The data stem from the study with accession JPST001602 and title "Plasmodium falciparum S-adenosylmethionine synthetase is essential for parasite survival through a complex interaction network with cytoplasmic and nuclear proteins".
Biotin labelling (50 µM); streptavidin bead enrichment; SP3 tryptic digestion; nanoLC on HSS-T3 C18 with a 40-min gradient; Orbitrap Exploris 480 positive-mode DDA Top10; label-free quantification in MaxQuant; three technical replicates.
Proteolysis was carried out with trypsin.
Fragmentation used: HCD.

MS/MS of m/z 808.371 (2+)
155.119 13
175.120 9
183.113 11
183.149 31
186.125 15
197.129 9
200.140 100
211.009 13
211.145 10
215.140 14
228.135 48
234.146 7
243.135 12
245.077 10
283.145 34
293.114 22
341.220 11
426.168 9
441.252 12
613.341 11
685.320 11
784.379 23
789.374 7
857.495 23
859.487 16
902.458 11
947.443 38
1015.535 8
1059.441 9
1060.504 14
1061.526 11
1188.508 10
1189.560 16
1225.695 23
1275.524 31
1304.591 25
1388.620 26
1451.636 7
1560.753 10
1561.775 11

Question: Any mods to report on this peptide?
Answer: Negative.

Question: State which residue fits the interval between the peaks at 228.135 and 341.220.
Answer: The difference is 113.085, which corresponds to leucine or isoleucine (L/I), residue mass 113.084.

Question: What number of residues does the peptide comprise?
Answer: Length: 13 residues.

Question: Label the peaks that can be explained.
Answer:
ion	m/z
y(3) +FFK	441.252
y(5) +ED	685.320
y(8) +DMQ	1059.441
y(9) +E	1188.508
y(10) +S	1275.524
y(11) +L	1388.620
b(2) +NI	228.135
b(3) +L	341.220
b(12)-H2O	1451.636
a(2)	200.140

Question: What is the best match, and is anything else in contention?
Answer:
  NILSEDMQEDFFK (prob. 99%)

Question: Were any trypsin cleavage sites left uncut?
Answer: No.

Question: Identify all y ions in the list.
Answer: y3, y5, y8, y9, y10 and y11.

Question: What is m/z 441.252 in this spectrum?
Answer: At m/z 441.252: y(3), corresponding to the last 3 residues (FFK), charge 1+.